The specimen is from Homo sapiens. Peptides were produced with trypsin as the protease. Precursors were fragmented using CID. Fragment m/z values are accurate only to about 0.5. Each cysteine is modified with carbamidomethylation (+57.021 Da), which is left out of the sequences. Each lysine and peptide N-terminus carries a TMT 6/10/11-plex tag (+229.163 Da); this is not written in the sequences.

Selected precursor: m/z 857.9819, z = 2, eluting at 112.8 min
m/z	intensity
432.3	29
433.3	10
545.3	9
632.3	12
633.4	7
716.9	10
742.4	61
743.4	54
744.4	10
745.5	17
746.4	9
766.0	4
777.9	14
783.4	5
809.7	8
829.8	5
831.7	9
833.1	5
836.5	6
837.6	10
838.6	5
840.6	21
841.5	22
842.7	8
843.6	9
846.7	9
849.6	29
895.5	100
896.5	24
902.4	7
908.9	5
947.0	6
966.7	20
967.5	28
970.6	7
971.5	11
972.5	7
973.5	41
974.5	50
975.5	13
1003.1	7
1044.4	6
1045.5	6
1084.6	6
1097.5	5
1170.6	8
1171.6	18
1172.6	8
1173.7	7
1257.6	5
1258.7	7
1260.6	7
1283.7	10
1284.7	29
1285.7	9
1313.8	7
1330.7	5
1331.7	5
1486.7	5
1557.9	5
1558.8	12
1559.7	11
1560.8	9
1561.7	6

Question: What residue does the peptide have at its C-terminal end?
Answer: Arginine [R].

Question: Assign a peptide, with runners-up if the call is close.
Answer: SDISLLDAQSAPLR (prob. 0.99)

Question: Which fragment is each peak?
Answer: 742.4 (y7); 973.5 (b7); 432.3 (b2); 841.5 (b6-NH3); 840.6 (b6-H2O); 745.5 (b5); 632.3 (b4); 1283.7 (y12); 433.3 (b2 M+1); 545.3 (b3); 746.4 (b5 M+1); 1170.6 (y11); 1172.6 (b9); 842.7 (b6-NH3 M+1); 1313.8 (b11-NH3); 970.6 (y9); 1173.7 (b9 M+1); 1331.7 (b11 M+1); 1330.7 (b11)

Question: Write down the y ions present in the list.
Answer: y7, y9, y11 and y12.

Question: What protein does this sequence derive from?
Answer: Beta-lactoglobulin (LGB, P02754, Bos taurus), residues 43 to 56.

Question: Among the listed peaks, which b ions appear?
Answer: b2, b3, b4, b5, b7, b9 and b11.